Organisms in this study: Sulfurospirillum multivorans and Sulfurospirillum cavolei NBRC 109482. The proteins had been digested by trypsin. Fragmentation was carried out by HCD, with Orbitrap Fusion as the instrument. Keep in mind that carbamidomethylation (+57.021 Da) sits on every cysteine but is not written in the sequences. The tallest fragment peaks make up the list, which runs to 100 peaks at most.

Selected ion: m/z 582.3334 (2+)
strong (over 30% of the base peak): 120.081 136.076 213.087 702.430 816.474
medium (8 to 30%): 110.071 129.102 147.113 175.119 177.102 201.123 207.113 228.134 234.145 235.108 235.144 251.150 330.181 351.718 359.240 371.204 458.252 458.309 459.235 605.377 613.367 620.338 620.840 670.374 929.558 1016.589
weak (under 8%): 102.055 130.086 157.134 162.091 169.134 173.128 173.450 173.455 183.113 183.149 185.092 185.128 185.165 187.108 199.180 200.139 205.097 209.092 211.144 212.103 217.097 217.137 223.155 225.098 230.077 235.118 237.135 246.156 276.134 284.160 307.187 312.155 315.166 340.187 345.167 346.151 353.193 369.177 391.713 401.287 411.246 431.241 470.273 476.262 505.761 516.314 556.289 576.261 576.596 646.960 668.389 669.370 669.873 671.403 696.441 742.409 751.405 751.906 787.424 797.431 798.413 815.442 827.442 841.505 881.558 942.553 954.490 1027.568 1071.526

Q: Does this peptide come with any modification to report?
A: No modification to report.

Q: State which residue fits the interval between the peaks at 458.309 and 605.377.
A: The match is phenylalanine (F): gap 147.068, residue mass 147.068.

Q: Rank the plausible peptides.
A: FSINPFVLAR, confident

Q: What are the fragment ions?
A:
* 175.119 = y1
* 246.156 = y2
* 359.240 = y3
* 458.309 = y4
* 605.377 = y5
* 702.430 = y6
* 351.718 = y6(2+)
* 816.474 = y7
* 929.558 = y8
* 1016.589 = y9
* 235.108 = b2
* 217.097 = b2-18
* 330.181 = b3-18
* 207.113 = a2
* 157.134 = int(LA-28)
* 173.128 = int(SI-28)
* 183.113 = int(SI-18)
* 185.128 = int(LA)
* 200.139 = int(IN-28)
* 201.123 = int(SI)
* 212.103 = int(NP)
* 228.134 = int(IN)
* 315.166 = int(SIN)
* 120.081 = imm(F)
Further peaks fit a co-eluting peptide: QPHLPLEPDVGFAYVNDEGKLIVHSK (5+, m/z 581.31): y1 147.113, y2 234.145, y3 371.204, y4 470.273, b4 476.262, y6 696.441, b7 815.442, y8 881.558